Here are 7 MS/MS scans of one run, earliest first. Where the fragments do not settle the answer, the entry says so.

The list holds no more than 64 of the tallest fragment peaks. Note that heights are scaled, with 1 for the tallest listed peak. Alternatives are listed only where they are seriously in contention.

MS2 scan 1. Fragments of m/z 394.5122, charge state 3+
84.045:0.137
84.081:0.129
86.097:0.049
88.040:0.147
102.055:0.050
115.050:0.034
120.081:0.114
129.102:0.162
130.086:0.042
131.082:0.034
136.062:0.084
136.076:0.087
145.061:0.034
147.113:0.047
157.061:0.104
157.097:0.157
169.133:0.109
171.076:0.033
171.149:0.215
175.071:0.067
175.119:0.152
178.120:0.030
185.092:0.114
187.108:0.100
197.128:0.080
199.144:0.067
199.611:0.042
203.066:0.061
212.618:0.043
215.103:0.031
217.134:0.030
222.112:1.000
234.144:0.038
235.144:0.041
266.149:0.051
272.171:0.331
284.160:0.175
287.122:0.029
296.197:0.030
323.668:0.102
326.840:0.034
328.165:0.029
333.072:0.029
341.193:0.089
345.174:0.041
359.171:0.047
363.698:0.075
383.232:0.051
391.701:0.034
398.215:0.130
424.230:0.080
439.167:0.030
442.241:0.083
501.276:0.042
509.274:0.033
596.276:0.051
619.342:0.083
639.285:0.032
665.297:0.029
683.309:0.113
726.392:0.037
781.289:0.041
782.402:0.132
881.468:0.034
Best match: SPVVSGDTS(ph)PR
Posterior probability: 98%
Ion assignments: 88.040 D immonium | 157.097 a2+ | 175.119 y1+ | 185.092 b2+ | 266.149 b3-H2O+ | 272.171 y2+ | 284.160 b3+ | 296.197 internal PVV | 341.193 y3-H3PO4+ | 383.232 b4+ | 439.167 y3+ | 442.241 y4-H3PO4+ | 509.274 b6-H2O+ | 781.289 y7-H2O+

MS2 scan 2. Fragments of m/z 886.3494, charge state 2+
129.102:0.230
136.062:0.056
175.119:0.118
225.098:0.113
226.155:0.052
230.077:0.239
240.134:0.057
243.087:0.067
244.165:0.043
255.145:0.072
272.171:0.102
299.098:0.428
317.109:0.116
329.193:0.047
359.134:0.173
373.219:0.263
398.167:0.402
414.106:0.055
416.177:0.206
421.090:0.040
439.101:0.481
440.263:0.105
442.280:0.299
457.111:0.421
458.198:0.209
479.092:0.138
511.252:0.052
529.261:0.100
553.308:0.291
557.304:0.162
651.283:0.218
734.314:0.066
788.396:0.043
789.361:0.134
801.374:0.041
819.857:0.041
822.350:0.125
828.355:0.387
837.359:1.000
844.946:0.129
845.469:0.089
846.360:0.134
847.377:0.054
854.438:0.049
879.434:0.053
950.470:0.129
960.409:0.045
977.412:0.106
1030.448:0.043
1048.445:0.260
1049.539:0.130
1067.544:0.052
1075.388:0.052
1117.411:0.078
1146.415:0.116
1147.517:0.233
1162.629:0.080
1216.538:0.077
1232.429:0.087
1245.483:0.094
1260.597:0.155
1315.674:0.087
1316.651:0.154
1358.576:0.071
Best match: RGEDAGMSS(ph)EDDGLPR
Posterior probability: 50%
Other candidates: RGEDAGMS(ph)SEDDGLPR (40%)
These differ only in where the modification sits.
Ion assignments (first sequence): 175.119 y1+ | 255.145 y2-NH3+ | 272.171 y2+ | 442.280 y4+ | 458.198 b4+ | 557.304 y5+ | 801.374 y7+ | 837.359 precursor-H3PO4++ | 1117.411 b11-H3PO4+

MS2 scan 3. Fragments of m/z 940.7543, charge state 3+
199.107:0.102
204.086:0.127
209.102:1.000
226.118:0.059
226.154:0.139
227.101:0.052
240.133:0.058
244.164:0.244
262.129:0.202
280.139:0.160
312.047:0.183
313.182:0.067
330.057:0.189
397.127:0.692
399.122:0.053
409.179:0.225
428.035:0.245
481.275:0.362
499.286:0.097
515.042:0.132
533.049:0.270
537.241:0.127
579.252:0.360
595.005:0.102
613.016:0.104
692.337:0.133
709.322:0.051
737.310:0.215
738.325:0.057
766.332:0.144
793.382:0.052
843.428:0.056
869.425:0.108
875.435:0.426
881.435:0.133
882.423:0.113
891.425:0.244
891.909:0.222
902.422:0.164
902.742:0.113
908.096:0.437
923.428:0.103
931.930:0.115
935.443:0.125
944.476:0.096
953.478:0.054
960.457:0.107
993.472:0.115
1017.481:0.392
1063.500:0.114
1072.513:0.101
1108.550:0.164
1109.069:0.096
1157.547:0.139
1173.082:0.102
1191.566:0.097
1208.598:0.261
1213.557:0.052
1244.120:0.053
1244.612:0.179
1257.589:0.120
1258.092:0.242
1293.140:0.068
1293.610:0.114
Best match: HAAEGAAEPELRVS(ph)EDEEKLPAS(ph)PK
Posterior probability: 90%
Ion assignments: 209.102 b2+ | 226.154 y2-H2O+ | 244.164 y2+ | 262.129 b3-H2O+ | 280.139 b3+ | 313.182 y3-H3PO4+ | 409.179 b4+ | 481.275 y5-H3PO4+ | 537.241 b6+ | 579.252 y5+ | 692.337 y6+ | 709.322 a8+ | 737.310 b8+ | 908.096 precursor-H3PO4+++ | 993.472 y17-H3PO4++ | 1072.513 b20-H3PO4++ | 1157.547 y21-H3PO4++ | 1257.589 y23-H3PO4++ | 1258.092 y23-H3PO4++ iso1

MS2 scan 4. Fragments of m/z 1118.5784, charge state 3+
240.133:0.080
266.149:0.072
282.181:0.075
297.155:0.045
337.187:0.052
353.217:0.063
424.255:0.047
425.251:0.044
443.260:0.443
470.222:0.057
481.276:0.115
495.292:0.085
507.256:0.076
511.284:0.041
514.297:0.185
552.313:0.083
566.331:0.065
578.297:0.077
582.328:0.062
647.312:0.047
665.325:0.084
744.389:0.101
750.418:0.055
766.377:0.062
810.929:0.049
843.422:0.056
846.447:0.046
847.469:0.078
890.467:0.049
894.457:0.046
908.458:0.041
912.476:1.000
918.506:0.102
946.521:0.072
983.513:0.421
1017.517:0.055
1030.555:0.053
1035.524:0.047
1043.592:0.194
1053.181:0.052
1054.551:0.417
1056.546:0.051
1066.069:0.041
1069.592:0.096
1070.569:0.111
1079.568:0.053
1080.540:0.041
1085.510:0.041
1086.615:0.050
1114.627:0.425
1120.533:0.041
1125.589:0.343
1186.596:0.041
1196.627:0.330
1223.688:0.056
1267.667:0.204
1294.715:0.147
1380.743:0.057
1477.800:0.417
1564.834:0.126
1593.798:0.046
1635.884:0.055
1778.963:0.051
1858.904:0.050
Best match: APPASKPTPAPVPT(ph)PTGAASPLAAAAAPATEAPQAK
Posterior probability: 85%
Other candidates: APPASKPTPAPVPTPT(ph)GAASPLAAAAAPATEAPQAK (10%)
These differ only in where the modification sits.
Ion assignments (first sequence): 240.133 internal AAP | 266.149 b3+ | 282.181 internal PLA | 297.155 internal APQ | 337.187 b4+ | 353.217 internal PLAA | 424.255 internal KPTP | 425.251 y4-H2O+ | 443.260 y4+ | 470.222 internal PATEA | 481.276 internal PPASK | 495.292 internal PLAAAA | 514.297 y5+ | 552.313 b6+ | 582.328 internal PASKPT | 744.389 y7+ | 750.418 b8+ | 847.469 b9+ | 894.457 y9-H2O+ | 912.476 y9+ | 918.506 b10+ | 983.513 y10+ | 1030.555 b23-H3PO4++ | 1035.524 b22-NH3++ | 1054.551 y11+ | 1066.069 b24-H3PO4++ | 1114.627 b12+ | 1125.589 y12+ | 1196.627 y13+ | 1267.667 y14+ | 1294.715 b14-H3PO4+ | 1380.743 y15+ | 1477.800 y16+ | 1564.834 y17+ | 1635.884 y18+ | 1778.963 b20-H3PO4+ | 1858.904 b20-H2O+

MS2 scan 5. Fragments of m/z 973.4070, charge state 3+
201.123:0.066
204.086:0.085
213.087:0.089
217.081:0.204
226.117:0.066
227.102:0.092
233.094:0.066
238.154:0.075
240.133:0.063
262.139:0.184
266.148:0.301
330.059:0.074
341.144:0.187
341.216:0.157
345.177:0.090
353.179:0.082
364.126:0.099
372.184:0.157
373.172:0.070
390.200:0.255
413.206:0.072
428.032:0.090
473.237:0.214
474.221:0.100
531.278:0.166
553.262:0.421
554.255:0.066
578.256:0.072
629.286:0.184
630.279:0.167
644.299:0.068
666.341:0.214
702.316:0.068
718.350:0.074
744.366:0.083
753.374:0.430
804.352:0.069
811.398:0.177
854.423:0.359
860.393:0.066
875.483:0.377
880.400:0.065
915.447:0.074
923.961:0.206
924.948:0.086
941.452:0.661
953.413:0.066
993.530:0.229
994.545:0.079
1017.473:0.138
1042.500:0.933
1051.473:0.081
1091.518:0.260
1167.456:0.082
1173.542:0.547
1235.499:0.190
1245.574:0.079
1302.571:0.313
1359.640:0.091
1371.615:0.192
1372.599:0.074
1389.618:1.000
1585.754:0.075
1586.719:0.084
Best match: SEKQSS(ph)PDQVS(ph)PVSEMTSTSLYQDK
Posterior probability: 70%
Other candidates: SEKQS(ph)SPDQVS(ph)PVSEMTSTSLYQDK (25%)
These differ only in where the modification sits.
Ion assignments (first sequence): 201.123 internal SL | 213.087 internal PD | 217.081 b2+ | 233.094 internal MT | 262.139 y2+ | 341.144 internal PDQ | 345.177 b3+ | 364.126 internal VS(ph)P | 372.184 y3-H2O+ | 373.172 y3-NH3+ | 390.200 y3+ | 473.237 b4+ | 553.262 y4+ | 629.286 b6-H3PO4+ | 666.341 y5+ | 753.374 y6+ | 854.423 y7+ | 941.452 y8+ | 1042.500 y9+ | 1173.542 y10+ | 1235.499 b11-H3PO4+ | 1302.571 y11+ | 1371.615 y12-H2O+ | 1372.599 y12-NH3+ | 1389.618 y12+ | 1585.754 y14+

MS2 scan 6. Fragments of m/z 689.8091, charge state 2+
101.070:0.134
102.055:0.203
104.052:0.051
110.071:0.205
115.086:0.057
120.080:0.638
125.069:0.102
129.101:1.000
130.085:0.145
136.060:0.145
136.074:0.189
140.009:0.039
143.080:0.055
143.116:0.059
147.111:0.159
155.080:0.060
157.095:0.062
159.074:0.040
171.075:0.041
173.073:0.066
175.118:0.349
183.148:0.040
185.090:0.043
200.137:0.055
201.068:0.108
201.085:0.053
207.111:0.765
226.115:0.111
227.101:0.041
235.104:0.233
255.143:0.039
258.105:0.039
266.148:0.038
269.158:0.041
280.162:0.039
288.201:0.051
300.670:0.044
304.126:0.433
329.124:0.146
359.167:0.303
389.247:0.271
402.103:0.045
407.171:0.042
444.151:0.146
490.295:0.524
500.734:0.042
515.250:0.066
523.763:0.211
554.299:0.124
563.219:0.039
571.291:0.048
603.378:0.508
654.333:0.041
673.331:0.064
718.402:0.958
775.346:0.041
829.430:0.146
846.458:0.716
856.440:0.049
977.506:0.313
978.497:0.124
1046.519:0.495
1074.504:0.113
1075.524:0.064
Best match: SFS(ph)MQDLTTIR
Posterior probability: 99%
Ion assignments: 101.070 Q immonium | 104.052 M immonium | 120.080 F immonium | 175.118 y1+ | 207.111 a2+ | 235.104 b2+ | 288.201 y2+ | 304.126 b3-H3PO4+ | 389.247 y3+ | 402.103 b3+ | 490.295 y4+ | 523.763 y9-H3PO4++ | 563.219 b5-H3PO4+ | 603.378 y5+ | 718.402 y6+ | 829.430 y7-NH3+ | 846.458 y7+ | 977.506 y8+ | 1046.519 y9-H3PO4+

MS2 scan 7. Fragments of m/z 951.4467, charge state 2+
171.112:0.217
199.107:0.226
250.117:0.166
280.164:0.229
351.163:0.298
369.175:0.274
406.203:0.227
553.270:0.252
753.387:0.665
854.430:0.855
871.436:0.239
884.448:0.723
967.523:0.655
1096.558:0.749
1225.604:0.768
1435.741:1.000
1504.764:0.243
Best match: TPTS(ph)PLEELTSLFSSGR
Posterior probability: 95%
Ion assignments: 171.112 a2+ | 199.107 b2+ | 369.175 b4-H3PO4+ | 406.203 y4+ | 553.270 y5+ | 753.387 y7+ | 854.430 y8+ | 967.523 y9+ | 1096.558 y10+ | 1225.604 y11+ | 1435.741 y13+ | 1504.764 y14-H3PO4+

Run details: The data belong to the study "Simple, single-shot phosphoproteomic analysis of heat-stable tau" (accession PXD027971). Species listed for the study: Macaca mulatta and Rattus norvegicus. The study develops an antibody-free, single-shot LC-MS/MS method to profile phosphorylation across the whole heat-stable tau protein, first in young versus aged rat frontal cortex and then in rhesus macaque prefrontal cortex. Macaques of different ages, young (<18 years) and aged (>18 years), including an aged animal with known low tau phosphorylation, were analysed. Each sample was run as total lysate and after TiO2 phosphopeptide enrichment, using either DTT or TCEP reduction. Sample details: material: dorsolateral prefrontal cortex; time: 25.3 years of age; age group: aged; extract: heat-stable fraction, TiO2 phosphopeptide enrichment. The digesting enzyme was trypsin. What were the spectra measured on? Q Exactive.